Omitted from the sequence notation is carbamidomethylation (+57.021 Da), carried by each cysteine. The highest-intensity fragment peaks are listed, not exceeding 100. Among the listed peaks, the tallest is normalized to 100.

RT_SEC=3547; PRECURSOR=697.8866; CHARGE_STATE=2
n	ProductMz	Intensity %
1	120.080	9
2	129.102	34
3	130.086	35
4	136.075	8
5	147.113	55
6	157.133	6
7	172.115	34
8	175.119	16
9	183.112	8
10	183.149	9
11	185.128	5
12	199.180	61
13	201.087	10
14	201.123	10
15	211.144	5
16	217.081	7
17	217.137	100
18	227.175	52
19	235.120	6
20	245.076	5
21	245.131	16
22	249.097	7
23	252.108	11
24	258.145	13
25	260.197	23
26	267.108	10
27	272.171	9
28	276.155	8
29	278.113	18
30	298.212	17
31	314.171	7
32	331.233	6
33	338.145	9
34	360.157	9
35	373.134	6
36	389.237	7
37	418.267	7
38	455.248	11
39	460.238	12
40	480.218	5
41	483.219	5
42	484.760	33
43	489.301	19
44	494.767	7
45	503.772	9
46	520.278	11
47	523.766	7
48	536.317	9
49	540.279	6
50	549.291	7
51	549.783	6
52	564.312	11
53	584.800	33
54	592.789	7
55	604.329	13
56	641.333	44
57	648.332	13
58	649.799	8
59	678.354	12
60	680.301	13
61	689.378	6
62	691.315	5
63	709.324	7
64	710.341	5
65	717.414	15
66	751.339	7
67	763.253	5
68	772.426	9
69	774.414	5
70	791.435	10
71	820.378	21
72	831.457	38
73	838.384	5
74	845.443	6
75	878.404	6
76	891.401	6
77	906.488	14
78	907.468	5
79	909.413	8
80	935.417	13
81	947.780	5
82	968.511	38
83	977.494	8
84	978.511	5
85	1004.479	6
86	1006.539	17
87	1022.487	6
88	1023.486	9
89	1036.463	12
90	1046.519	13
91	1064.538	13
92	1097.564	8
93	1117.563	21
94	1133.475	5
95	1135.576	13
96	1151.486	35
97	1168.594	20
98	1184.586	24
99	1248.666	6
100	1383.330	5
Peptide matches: no confident match
Precursor neutral mass: 1393.759 Da

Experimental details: Proteins were digested with trypsin. The spectra come from Q Exactive, and fragmentation was by HCD.